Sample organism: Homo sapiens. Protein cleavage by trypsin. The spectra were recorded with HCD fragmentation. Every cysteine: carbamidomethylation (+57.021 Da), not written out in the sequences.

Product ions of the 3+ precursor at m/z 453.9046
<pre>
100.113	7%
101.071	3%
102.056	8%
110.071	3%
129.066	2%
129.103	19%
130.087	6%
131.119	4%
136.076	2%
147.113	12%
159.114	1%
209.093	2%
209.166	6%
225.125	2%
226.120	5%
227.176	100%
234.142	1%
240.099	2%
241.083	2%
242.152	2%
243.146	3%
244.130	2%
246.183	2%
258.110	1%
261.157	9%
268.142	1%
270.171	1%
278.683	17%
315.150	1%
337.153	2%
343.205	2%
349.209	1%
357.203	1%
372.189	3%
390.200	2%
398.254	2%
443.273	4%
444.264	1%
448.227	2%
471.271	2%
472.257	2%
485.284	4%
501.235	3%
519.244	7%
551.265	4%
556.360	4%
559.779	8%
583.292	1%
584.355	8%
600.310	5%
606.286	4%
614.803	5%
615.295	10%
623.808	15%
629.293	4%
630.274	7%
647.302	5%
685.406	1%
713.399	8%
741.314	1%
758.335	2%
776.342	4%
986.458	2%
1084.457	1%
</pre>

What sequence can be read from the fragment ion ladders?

Precursor (3+) at m/z 453.9046: neutral mass 1358.692 Da.

The y ladder begins at 19.018 (water plus a proton) and is read from the C-terminus:
y1 147.113: +128.095 = K
y2 261.157: +114.044 = N
y3 390.200: +129.043 = E
y4 519.244: +129.044 = E
y5 647.302: +128.058 = Q
y6 776.342: +129.040 = E
MH+ - last y ion: 583.36 = a stretch that the mass alone does not identify

From the N-terminus, the b series, with one proton (1.007) as its origin:
b2 242.152: +241.145 = tentatively L/I + Q, order unknown
b3 398.254: +156.102 = R
b4 485.284: +87.030 = S
b5 584.355: +99.071 = V
b6 713.399: +129.044 = E

So far the sequence reads <gap 241.145>RSVEQEENK, with masses in place of the unread parts.

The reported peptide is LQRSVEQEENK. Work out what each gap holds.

241.145 Da is LQ, whose residues add up to 241.143.
Calculated mass 1358.679 Da; observed 1358.692 Da.

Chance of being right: 99%
Explained peaks: 101.071: imm. Q, 102.056: imm. E, 129.103: y1-18, 130.087: y1-17, 147.113: y1, 225.125: b2-17, 234.142: b4-18^2, 242.152: b2, 243.146: b4^2, 244.130: y2-17, 261.157: y2, 315.150: y5-18^2, 357.203: b6^2, 372.189: y3-18, 390.200: y3, 398.254: b3, 448.227: p-17^3, 471.271: int. QRSV, 472.257: int. RSVE, 485.284: b4, 501.235: y4-18, 519.244: y4, 551.265: y9-17^2, 556.360: a5, 559.779: y9^2, 584.355: b5, 614.803: y10-18^2, 615.295: y10-17^2, 623.808: y10^2, 629.293: y5-18, 630.274: y5-17, 647.302: y5, 685.406: a6, 713.399: b6, 758.335: y6-18, 776.342: y6